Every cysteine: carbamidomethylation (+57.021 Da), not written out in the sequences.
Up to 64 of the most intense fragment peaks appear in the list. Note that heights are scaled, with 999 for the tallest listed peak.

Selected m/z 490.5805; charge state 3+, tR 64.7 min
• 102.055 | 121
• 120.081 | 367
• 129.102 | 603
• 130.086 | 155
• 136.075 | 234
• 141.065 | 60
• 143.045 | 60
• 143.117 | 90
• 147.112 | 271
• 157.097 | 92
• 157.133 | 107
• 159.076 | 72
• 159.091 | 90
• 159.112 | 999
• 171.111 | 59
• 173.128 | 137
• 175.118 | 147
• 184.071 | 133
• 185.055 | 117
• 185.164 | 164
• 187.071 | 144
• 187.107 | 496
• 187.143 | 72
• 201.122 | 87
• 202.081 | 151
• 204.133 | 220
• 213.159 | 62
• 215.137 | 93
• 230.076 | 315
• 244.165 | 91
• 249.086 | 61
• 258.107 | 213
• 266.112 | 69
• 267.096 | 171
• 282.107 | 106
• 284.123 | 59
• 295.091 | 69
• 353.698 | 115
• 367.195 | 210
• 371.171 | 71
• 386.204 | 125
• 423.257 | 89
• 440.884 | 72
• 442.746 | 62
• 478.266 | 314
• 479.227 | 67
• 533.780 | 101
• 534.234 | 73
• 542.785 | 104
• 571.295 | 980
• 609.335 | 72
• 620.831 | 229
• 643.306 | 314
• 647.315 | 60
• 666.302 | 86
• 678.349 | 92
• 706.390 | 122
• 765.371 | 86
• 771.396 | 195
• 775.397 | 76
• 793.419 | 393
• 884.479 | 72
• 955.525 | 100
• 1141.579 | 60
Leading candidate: NDVGEALKFEYGK [0.99]
Mods: none | Theoretical neutral mass: 1468.7198 Da | Precursor mass error: -0.1 ppm | Matched intensity: 59% | Cleavages seen: 11 of 12 | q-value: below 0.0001 | Observed mass: 1468.720 Da | Order taken from the database: F9-E10
Peak identities:
147.112  y1
204.133  y2
367.195  y3
643.306  y5
771.396  y6
386.204  y6++
884.479  y7
442.746  y7++
955.525  y8
478.266  y8++
542.785  y9++
1141.579  y10
571.295  y10++
620.831  y11++
678.349  y12++
230.076  b2
129.102  y1-H2O
130.086  y1-NH3
187.107  y2-NH3
533.780  y9-H2O++
202.081  a2
157.097  VG internal
159.076  GE-CO internal
187.071  GE internal
258.107  GEA internal
102.055  imm E
120.081  imm F
136.075  imm Y

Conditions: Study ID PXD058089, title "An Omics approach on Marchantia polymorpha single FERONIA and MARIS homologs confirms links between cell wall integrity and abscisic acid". The biological material was derived from Marchantia polymorpha. Conditions of this sample: run type: fraction series; material: thallus with rhizoids; pooled conditions: Tak-1, Tak-2, Mpfer-1, Mpmri-1; extract: strong cation exchange fractionation; fraction: SCX fraction 8. The digestion used trypsin. Setup: Q Exactive Plus, HCD.